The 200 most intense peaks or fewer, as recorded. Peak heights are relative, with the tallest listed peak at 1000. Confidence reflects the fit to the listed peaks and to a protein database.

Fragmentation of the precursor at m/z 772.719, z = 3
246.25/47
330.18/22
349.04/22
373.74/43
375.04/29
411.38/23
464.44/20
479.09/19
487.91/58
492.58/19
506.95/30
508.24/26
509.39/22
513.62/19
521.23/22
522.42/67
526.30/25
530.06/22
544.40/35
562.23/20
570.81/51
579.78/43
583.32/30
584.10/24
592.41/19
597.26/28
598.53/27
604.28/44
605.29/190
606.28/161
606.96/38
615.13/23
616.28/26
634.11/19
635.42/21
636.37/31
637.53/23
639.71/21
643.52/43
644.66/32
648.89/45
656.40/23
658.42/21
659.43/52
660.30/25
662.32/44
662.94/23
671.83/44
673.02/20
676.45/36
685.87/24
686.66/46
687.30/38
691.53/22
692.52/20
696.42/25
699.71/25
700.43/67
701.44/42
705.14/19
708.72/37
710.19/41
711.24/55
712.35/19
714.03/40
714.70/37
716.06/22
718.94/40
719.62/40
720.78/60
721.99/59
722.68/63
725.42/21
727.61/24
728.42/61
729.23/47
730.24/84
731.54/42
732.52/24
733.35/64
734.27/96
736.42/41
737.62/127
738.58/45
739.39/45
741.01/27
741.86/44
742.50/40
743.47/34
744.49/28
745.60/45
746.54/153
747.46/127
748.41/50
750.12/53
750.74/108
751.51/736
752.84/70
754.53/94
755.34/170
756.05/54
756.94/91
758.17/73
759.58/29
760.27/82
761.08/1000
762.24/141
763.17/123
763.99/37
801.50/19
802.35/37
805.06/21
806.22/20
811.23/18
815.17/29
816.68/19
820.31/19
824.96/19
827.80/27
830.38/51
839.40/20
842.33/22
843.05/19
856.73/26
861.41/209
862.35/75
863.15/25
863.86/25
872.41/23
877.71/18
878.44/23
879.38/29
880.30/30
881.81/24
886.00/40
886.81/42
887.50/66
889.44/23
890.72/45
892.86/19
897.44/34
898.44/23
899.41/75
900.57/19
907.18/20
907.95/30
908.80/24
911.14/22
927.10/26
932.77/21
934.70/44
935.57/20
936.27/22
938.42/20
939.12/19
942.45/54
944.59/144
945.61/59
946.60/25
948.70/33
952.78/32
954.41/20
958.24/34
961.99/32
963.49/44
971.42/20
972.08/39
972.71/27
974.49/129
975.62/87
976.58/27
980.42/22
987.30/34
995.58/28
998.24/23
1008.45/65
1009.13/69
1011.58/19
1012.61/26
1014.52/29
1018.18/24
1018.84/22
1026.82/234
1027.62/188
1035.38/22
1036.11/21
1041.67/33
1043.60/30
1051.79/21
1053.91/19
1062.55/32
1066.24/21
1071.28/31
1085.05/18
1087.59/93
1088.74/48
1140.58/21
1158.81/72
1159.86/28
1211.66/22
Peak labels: 246.25 = y2 +AR, 659.43 = y5 +HFE, 746.54 = y6 +S, 861.41 = y7 +D, 974.49 = y8 +I, 1087.59 = y9 +L, 944.59 = y16(2+), 730.24 = y18(3+) +NK[Carboxymethyl], 660.30 = y5 13C, 862.35 = y7 13C, 975.62 = y8 13C, 1088.74 = y9 13C
Putative peptide: QNK[Carboxymethyl]DLMELQALIDSHFEAR
Estimated probability: 0.30
Could also be: none of these - 0.70

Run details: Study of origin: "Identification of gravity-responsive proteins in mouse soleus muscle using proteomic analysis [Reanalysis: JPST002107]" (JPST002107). Source organism: Mus musculus. The digest was prepared with trypsin. The fragmentation method was CID, and the measurements were made on LTQ Orbitrap Elite. Fragment tolerance: 0.5 m/z.